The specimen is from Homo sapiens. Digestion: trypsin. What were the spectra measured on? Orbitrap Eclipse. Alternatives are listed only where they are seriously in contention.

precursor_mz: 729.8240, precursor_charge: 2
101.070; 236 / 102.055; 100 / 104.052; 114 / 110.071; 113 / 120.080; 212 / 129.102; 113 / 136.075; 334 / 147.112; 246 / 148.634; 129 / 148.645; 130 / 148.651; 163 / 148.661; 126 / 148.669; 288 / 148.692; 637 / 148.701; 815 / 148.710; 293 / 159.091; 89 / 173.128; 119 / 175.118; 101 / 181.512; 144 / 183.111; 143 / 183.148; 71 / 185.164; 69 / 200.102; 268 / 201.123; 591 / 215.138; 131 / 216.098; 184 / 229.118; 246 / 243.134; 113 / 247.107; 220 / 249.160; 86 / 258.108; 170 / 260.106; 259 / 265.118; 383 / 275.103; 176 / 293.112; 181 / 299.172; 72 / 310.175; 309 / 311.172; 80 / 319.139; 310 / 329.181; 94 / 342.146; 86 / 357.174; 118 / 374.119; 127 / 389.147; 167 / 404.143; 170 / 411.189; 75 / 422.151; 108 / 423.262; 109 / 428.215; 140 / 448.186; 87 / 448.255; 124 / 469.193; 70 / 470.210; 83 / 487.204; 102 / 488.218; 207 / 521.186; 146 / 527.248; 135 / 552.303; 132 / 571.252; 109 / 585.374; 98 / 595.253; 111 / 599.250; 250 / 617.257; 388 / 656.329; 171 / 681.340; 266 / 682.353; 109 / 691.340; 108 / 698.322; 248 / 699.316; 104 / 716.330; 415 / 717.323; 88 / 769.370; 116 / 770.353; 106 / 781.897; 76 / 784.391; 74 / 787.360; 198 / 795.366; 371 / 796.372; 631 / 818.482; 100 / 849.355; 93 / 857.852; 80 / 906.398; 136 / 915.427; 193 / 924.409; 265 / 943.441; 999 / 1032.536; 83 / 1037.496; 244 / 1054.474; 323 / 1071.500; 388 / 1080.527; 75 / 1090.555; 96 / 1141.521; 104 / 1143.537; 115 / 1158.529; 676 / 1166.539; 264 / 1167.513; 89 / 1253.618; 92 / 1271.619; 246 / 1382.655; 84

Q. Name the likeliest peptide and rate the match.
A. EYELESLFEHY
Est. probability: 0.99
Also possible: -

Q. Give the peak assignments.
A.
102.055  a1
110.071  immonium H
120.080  immonium F
136.075  immonium Y
265.118  a2
275.103  b2-H2O
293.112  b2
319.139  y2
404.143  b3-H2O
422.151  b3
448.186  y3
595.253  y4
795.366  y6
906.398  y7-H2O
924.409  y7
1037.496  y8
1166.539  y9

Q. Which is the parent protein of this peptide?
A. Xaa-Pro dipeptidase (PEPD, P12955), residues 219 to 229.

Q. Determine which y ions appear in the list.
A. y2, y3, y4, y6, y7, y8 and y9.